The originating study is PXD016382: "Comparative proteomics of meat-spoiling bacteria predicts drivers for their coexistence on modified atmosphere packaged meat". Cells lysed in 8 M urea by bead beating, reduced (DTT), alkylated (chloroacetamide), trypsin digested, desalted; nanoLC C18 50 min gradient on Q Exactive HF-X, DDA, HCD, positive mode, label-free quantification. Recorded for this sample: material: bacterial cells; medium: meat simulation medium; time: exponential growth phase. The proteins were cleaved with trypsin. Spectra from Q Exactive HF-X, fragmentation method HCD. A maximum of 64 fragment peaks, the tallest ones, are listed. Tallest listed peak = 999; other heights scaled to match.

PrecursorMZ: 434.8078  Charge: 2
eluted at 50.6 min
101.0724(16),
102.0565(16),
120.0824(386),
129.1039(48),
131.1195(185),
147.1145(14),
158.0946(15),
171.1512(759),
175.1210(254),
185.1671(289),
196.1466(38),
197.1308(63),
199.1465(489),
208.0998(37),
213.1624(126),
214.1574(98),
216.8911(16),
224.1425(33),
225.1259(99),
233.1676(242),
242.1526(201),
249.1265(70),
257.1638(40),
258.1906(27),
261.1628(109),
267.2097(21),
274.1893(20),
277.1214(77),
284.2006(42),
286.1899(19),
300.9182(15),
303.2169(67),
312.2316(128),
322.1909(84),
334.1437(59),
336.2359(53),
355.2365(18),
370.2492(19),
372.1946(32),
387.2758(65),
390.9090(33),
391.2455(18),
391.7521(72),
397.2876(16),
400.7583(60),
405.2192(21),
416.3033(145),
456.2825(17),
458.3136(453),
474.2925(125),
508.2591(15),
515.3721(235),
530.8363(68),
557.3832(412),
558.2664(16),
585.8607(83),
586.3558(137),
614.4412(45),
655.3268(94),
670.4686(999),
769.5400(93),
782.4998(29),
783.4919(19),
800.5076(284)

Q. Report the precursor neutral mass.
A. (m/z − 1.00728) × 2 = 867.601 Da.

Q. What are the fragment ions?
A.
y(1): 175.12
y(2): 274.19
y(3): 387.28
y(4): 458.31
y(5): 557.38
y(6): 670.47
y(7): 769.54
b(2): 199.15
b(3): 312.23
y(1)-NH3: 158.09
y(2)-NH3: 257.16
y(3)-NH3: 370.25
a(2): 171.15
int(VL-CO): 185.17
int(VL): 213.16
int(LVA): 284.20
int(LVAI): 397.29

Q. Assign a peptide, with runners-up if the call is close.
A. VVLVAIVR
Reliability: firm, 99%
Lower-ranked matches: -

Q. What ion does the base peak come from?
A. The annotation at m/z 670.4686 is y(6), which stands for the last 6 residues (LVAIVR), charge 1+.